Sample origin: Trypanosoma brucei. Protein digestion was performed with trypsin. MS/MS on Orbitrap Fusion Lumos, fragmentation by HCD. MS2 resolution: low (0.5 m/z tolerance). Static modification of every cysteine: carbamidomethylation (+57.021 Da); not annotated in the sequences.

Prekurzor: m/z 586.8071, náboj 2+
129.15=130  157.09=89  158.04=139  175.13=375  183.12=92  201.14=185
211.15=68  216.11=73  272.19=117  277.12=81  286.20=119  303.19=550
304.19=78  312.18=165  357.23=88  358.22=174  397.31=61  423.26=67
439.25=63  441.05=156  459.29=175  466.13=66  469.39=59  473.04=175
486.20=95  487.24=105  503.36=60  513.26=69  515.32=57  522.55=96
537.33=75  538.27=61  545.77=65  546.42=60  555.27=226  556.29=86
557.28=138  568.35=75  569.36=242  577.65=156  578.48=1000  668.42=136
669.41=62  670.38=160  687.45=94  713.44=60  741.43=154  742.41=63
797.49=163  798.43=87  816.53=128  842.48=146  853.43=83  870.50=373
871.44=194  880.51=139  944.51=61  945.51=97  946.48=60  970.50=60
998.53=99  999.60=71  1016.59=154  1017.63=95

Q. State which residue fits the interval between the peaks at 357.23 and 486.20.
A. The two peaks differ by 128.97; this matches glutamate (E), residue mass 129.04.

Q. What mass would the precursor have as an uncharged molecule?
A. M = (m/z − 1.00728) × 2 = 1171.600 Da.

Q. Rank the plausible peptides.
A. RAEEALAEQR (prob. 99%)

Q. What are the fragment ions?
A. 175.13 [y1], 303.19 [y2], 503.36 [y4], 687.45 [y6], 816.53 [y7], 945.51 [y8], 1016.59 [y9], 357.23 [b3], 486.20 [b4], 557.28 [b5], 670.38 [b6], 741.43 [b7], 870.50 [b8], 998.53 [b9], 157.09 [y1-H2O], 286.20 [y2-NH3], 211.15 [b2-NH3], 853.43 [b8-NH3], 129.15 [a1], 713.44 [a7], 842.48 [a8], 970.50 [a9], 742.41 [b7 M+1], 871.44 [b8 M+1], 946.48 [y8 M+1], 1017.63 [y9 M+1]

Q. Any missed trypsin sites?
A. Count: 1. Location: after R1.

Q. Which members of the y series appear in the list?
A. y1, y2, y4, y6, y7, y8 and y9.

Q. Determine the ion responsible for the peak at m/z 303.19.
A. The peak at m/z 303.19 belongs to y2, i.e. the last 2 residues (QR), charge 1+.

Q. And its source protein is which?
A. Uncharacterized protein (Tb05.45E22.420, Q57Z37), residues 119 to 128.